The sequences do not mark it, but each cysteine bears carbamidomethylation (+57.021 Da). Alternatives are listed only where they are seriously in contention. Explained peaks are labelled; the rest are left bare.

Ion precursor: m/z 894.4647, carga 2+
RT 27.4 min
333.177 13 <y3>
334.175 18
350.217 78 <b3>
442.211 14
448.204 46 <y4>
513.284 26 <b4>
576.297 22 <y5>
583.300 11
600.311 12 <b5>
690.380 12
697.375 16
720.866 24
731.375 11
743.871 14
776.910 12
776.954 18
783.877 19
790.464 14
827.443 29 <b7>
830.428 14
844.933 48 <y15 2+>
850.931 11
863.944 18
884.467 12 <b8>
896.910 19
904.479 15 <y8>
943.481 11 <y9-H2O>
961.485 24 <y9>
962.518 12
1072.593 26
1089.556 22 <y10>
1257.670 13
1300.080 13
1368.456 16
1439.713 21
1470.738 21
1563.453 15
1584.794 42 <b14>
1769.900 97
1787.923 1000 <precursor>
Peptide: VHLYSVQGNTLKDEGK
Confidence: 99%
Elemental formula: C78H126N22O26
Mass error: -3.6 ppm
Share of listed intensity explained: 74%
Neutral mass: 1786.915 Da

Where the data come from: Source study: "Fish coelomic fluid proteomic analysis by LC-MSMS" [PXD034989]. The protein sample was treated with trypsin for digestion. The spectra were recorded on timsTOF Pro.